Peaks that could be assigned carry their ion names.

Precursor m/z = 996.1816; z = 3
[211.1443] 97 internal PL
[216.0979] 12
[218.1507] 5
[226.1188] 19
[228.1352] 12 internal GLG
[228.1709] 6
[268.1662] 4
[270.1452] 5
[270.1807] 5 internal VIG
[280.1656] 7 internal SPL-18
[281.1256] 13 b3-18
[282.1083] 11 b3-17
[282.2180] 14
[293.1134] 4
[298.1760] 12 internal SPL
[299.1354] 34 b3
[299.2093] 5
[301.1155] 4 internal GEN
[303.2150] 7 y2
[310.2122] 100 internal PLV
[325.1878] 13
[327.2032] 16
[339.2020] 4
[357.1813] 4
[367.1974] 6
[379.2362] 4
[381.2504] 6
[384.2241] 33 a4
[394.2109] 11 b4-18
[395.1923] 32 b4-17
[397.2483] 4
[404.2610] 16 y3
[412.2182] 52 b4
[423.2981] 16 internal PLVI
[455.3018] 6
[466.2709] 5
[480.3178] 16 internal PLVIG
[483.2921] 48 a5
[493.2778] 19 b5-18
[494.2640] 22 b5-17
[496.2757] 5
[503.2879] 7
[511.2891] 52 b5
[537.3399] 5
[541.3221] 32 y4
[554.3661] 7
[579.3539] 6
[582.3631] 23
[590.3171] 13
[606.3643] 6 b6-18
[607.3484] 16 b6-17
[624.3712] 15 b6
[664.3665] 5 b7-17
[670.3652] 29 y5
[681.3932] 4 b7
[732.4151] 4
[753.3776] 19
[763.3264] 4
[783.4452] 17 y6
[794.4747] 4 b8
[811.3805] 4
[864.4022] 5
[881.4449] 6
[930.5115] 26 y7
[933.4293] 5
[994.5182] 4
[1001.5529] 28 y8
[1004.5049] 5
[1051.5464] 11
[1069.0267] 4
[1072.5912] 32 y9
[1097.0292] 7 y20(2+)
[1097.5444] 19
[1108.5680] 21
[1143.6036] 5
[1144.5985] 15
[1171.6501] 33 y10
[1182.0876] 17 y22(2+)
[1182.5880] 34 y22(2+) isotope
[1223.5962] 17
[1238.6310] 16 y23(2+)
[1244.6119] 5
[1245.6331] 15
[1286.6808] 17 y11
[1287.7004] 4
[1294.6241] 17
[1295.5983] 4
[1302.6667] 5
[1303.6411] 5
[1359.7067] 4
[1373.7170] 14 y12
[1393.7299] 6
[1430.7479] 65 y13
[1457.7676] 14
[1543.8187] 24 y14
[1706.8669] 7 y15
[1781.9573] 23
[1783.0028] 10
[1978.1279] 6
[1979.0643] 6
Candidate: NSPLVIGLGEGENYLGSDVAAFIEHTRK (confident)
Modified residues: none
Formula: C132H208N36O43
Error: +1.1 ppm
Matched intensity: 69%
Neutral mass: 2985.523 Da
Residues whose order the peaks leave open: N1-P3, G9-N13, R27-K28

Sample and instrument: Species of origin: Microbacterium sp. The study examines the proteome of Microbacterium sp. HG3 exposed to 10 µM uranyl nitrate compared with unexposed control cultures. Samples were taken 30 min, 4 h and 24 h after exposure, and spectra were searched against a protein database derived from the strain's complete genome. Sample details: strain: HG3. Protease for the digest: trypsin. MS used: Q Exactive HF.